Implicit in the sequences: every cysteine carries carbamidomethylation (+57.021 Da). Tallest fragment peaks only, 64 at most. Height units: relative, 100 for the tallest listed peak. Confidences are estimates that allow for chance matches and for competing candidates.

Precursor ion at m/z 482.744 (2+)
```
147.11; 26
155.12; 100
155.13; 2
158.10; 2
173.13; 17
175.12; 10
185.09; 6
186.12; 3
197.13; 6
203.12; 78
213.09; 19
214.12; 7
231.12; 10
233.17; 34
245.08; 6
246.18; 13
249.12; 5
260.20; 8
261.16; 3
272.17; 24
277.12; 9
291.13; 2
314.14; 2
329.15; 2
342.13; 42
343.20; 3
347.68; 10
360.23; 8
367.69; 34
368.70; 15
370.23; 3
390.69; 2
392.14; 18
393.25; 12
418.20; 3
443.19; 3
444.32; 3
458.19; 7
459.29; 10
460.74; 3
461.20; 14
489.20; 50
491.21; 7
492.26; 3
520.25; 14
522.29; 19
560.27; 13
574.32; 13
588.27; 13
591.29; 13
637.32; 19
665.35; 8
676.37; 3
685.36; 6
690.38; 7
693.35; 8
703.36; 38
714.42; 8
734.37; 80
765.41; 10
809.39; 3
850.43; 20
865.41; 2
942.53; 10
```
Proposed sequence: VMPDEFVK
Probability correct: 0.99
Chemical formula: C44H69N9O13S | Intensity explained: 45% | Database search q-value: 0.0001
Identified fragments:
```
147.11; 26 y1
155.12; 100 none
155.13; 2 none
158.10; 2 none
173.13; 17 none
175.12; 10 none
185.09; 6 none
186.12; 3 none
197.13; 6 none
203.12; 78 a2
213.09; 19 none
214.12; 7 none
231.12; 10 b2
233.17; 34 none
245.08; 6 none
246.18; 13 y2
249.12; 5 none
260.20; 8 none
261.16; 3 none
272.17; 24 none
277.12; 9 none
291.13; 2 none
314.14; 2 none
329.15; 2 none
342.13; 42 int PDE
343.20; 3 none
347.68; 10 none
360.23; 8 none
367.69; 34 y6++
368.70; 15 none
370.23; 3 none
390.69; 2 none
392.14; 18 int DEF
393.25; 12 y3
418.20; 3 none
443.19; 3 b4
444.32; 3 none
458.19; 7 none
459.29; 10 none
460.74; 3 none
461.20; 14 none
489.20; 50 int PDEF
491.21; 7 int DEFV
492.26; 3 none
520.25; 14 none
522.29; 19 y4
560.27; 13 none
574.32; 13 none
588.27; 13 int PDEFV
591.29; 13 none
637.32; 19 y5
665.35; 8 none
676.37; 3 none
685.36; 6 none
690.38; 7 none
693.35; 8 none
703.36; 38 none
714.42; 8 none
734.37; 80 y6
765.41; 10 none
809.39; 3 none
850.43; 20 none
865.41; 2 y7
942.53; 10 none
```
Likely also present: LFEDVNVK [z=2] - b2 261.16, y3 360.23, y4 459.29, y5 574.32, y6 703.36, y7 850.43

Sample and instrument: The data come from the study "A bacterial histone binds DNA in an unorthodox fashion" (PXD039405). The sample: organism: Bdellovibrio bacteriovorus; material: cells; extract: whole cell extract; method: Q Exactive, HCD, 120 min gradient. The enzyme used for digestion was trypsin. The fragmentation method was HCD.